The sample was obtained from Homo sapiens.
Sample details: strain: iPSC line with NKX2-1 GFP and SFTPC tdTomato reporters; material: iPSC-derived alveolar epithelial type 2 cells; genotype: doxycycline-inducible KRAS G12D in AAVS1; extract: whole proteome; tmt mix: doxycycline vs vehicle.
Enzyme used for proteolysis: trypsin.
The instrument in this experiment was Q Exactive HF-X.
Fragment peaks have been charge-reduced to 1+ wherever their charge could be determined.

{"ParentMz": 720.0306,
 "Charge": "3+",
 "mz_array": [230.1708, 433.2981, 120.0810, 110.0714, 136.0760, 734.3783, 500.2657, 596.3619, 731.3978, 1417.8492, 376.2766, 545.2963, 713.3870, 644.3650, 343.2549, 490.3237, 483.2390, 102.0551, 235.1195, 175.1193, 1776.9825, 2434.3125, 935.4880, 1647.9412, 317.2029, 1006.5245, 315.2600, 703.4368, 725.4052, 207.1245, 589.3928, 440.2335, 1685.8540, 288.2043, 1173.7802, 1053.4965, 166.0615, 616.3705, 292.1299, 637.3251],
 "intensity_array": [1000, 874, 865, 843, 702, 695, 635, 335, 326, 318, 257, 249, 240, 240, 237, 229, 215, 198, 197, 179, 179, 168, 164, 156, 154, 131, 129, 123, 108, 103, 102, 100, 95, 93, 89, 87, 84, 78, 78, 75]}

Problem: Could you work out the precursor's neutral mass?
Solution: In daltons, 2157.070, from (m/z − 1.00728) × 3.

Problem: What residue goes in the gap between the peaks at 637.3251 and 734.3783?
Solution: A gap of 97.0532 fits proline (P), residue mass 97.0528.

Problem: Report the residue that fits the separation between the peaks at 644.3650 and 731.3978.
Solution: Peak-to-peak difference 87.0328; matches serine (S), residue mass 87.0320.

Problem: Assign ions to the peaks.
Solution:
ion	m/z
imm. H	110.0714
imm. F	120.0810
y1	175.1193
internal-PH-CO	207.1245
intact tag	230.1708
internal-PH	235.1195
internal-SFG	292.1299
b1	317.2029
y4-NH3	483.2390
y4	500.2657
b3	545.2963
a4	616.3705
y5	637.3251
b4	644.3650
b5-H2O	713.3870
b5	731.3978
y6	734.3783
b7	935.4880
b8	1006.5245
y9	1053.4965

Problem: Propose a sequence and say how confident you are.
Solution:
1. [TMT6plex]-SPMVSFGAVGFDPHPPMR (near certain)

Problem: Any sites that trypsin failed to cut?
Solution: None.

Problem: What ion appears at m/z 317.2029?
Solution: Ion b1 is the peak at m/z 317.2029: the first residue (S), charge 1+.

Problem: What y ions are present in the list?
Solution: y1, y4, y5, y6 and y9.